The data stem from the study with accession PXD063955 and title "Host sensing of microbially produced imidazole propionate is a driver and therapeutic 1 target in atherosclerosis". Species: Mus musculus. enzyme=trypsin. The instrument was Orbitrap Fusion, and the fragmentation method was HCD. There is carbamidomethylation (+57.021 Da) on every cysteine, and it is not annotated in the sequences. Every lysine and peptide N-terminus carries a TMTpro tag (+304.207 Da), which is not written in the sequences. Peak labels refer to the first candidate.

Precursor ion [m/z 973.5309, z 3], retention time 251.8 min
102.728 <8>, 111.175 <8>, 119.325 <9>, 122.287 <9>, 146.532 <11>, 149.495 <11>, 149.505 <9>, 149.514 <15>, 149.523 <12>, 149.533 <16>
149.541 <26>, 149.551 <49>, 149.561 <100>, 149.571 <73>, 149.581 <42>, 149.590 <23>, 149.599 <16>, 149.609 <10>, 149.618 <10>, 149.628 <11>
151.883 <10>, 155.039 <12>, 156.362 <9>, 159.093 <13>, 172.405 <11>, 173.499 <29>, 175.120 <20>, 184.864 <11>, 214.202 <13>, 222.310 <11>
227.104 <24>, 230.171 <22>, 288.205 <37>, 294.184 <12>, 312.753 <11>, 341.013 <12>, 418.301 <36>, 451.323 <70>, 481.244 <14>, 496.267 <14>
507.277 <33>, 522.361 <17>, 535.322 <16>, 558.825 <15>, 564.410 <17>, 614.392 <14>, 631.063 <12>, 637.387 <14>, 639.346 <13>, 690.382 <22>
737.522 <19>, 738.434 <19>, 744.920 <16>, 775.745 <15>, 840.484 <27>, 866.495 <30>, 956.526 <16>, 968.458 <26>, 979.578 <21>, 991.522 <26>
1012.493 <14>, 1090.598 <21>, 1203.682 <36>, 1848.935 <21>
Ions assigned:
418.301 b1
451.323 y1
522.361 y2
558.825 y7++
637.387 y3
738.434 y4
866.495 y5
979.578 y6
991.522 b6
1090.598 b7
1203.682 b8
Likeliest peptide: LVCEGQVLPEMEIHLQTDAK
How sure: confident, 99%
Modified residues: only the fixed ones | Chemical formula: C115[13C]14H214N28[15N]4O39S2 | Backbone bonds with an ion: 11 of 19 | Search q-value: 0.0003 | Species: Mus musculus | Residues the ladder does not order: V2-Q6, P9-I13